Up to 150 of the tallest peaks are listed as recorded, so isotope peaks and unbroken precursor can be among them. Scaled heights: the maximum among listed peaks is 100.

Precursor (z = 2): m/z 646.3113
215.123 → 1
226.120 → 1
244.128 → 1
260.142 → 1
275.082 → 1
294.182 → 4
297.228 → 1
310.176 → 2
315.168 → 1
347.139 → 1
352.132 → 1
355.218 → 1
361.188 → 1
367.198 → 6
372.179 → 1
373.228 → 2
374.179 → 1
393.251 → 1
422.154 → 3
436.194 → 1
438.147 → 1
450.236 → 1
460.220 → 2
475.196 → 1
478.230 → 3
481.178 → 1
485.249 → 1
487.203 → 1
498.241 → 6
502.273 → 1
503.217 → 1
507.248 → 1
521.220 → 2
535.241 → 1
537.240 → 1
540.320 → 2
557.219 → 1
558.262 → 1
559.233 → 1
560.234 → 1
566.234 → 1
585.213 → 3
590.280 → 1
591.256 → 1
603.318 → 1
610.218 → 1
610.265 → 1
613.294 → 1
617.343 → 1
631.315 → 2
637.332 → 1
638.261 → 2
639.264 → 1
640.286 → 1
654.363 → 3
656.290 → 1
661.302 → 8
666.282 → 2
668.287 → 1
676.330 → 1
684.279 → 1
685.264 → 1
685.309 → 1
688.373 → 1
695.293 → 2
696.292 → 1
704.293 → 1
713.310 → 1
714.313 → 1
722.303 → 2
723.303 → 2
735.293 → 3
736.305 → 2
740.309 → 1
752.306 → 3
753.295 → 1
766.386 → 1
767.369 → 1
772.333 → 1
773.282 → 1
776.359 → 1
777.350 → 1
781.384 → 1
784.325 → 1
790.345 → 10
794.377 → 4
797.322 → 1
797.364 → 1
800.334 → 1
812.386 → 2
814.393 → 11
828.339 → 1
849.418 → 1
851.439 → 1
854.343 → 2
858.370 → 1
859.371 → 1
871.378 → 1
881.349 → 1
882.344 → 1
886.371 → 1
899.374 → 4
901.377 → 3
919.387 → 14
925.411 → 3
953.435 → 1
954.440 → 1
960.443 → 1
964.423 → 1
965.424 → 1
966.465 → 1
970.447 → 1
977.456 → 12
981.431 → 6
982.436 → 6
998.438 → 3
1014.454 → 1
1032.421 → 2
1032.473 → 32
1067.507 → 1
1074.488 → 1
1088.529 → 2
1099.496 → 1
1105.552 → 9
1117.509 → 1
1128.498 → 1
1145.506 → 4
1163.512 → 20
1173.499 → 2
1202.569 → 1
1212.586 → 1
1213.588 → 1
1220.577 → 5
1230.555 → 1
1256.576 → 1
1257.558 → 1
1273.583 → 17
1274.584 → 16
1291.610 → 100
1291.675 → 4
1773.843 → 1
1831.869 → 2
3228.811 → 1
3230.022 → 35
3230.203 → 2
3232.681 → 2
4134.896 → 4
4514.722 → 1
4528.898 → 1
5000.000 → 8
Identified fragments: y2 +FK 294.18; y3 +V 393.25; y4 +F 540.32; y5 +N 654.36; y6 +C[Carbamidomethyl] 814.39; y7 +Y 977.46; y8 +K 1105.55; y9 +D 1220.58; b3 +ADK 315.17; b4 +Y 478.23; b5 +C[Carbamidomethyl] 638.26; b6 +N 752.31; b7 +F 899.37; b8 +V 998.44; b9 +F 1145.51; y5-NH3 637.33; y6-NH3 797.36; y8-NH3 1088.53; y9-H2O 1202.57; b4-H2O 460.22; a4 450.24; a5 610.27; a7 871.38; a8 970.45; a9 1117.51; precursor 1291.61; b5 isotope 639.26
Possible peptides:
#1 ADKYC[Carbamidomethyl]NFVFK | 0.99
Elemental formula: C60H86N14O16S | Calculated mass: 1290.6067 Da | Cleavages seen: 9 of 9 | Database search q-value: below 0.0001 | Precursor neutral mass: 1290.608 Da | Residues the ladder does not order: none

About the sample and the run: Biological source: Adineta vaga. Conditions of this sample: material: whole animal soluble protein extract. Enzyme: trypsin. The experiment used timsTOF Pro as its mass spectrometer.